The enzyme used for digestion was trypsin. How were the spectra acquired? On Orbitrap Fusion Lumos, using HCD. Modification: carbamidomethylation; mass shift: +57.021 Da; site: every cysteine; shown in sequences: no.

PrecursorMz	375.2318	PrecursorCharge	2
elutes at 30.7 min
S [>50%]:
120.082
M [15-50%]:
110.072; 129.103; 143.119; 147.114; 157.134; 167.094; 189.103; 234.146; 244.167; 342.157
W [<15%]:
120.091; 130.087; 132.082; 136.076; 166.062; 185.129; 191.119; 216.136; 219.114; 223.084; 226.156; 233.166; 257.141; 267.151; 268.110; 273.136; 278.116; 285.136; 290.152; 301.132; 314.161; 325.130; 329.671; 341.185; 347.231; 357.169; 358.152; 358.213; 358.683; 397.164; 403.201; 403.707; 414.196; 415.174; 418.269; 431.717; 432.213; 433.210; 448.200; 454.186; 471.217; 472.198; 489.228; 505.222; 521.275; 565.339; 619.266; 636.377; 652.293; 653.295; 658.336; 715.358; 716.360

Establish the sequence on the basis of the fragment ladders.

Converting the precursor at m/z 375.2318 (2+) to neutral mass gives 748.449 Da.

y series, reading in from the C-terminus, initial value water plus a proton (19.018):
y1 147.114: +128.096 = K
y2 234.146: +87.032 = S
y3 347.231: +113.085 = L/I
y4 418.269: +71.038 = A
y5 565.339: +147.070 = F
y6 636.377: +71.038 = A
Delta mass, final y ion to intact peptide (MH+): 113.08 = L/I

The peptide LAFALSK is the match, with a theoretical mass of 748.448 Da. Caveat: nothing in these steps tells L from I.

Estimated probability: 0.99
Identified fragments:
| m/z | ion |
|---|---|
| 120.082 | imm(F) |
| 129.103 | y1-18 |
| 130.087 | y1-17 |
| 147.114 | y1 |
| 157.134 | a2 |
| 185.129 | b2 |
| 216.136 | y2-18 |
| 234.146 | y2 |
| 290.152 | int AFA |
| 347.231 | y3 |
| 418.269 | y4 |
| 565.339 | y5 |
| 636.377 | y6 |